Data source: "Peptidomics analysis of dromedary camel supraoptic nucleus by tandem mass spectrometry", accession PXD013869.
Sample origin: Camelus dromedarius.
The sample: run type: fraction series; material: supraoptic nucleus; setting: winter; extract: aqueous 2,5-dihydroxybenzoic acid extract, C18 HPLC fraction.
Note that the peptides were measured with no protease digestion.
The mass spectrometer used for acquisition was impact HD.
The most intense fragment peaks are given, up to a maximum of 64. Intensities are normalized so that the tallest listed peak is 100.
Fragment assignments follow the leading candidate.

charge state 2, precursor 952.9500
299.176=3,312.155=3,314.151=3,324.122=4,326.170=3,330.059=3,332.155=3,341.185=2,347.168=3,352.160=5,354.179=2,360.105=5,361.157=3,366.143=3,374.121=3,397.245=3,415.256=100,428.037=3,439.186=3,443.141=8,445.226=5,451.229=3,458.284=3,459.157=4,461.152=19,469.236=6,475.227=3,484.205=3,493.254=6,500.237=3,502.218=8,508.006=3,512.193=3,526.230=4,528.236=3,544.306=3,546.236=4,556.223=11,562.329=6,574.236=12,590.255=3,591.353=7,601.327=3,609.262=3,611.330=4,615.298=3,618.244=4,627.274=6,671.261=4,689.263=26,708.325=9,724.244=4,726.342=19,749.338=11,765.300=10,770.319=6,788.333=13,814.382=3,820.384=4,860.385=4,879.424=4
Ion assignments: {"397.245": "y4-18", "415.256": "y4", "526.230": "b5", "562.329": "y5", "609.262": "b6-18", "627.274": "b6", "708.325": "b7-18", "726.342": "b7"}
Candidate peptides:
  EQPGNTVSTGQEDFPSVL - probable, 90%
Molecular formula: C81H125N21O32 | Explained intensity: 35% | Bonds covered: 5 of 17 | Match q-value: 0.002 | Source protein: Reticulon (Cadr_000018180, A0A5N4D8B8) | Species: Camelus dromedarius | Precursor neutral mass: 1903.885 Da | Residues whose order the peaks leave open: E1-N5, S8-D13, P15-L18